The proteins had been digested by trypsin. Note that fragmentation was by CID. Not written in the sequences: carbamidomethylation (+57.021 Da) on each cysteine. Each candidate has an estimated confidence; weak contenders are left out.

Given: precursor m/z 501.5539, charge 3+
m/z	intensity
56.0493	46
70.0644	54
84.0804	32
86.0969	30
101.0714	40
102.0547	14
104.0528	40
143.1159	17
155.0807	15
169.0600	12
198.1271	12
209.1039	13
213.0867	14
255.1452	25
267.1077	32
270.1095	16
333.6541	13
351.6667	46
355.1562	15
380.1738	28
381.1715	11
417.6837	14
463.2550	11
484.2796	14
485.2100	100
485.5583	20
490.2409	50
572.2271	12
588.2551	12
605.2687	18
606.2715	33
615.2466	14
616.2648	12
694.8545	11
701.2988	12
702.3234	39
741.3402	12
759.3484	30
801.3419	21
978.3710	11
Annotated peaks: 490.2409 (y4); 605.2687 (y5 +D); 702.3234 (y6 +P); 351.6667 (y6++); 759.3484 (y7 +G); 380.1738 (y7++); 267.1077 (b2 +EH); 485.2100 (b4 +FA); 616.2648 (b5 +M); 801.3419 (b7 +QG); 255.1452 (y2-NH3); 588.2551 (y5-NH3); 741.3402 (y7-H2O); 102.0547 (a1); 155.0807 (internal GP); 213.0867 (internal PD); 270.1095 (internal GPD); 70.0644 (immonium P); 101.0714 (immonium Q); 104.0528 (immonium M)
Putative IDs:
- EHFAMQGPDSMPR [almost certain]
Formula: C63H95N19O20S2
Monoisotopic mass: 1501.6442 Da
Mass error: -2.9 ppm
Explained intensity: 64%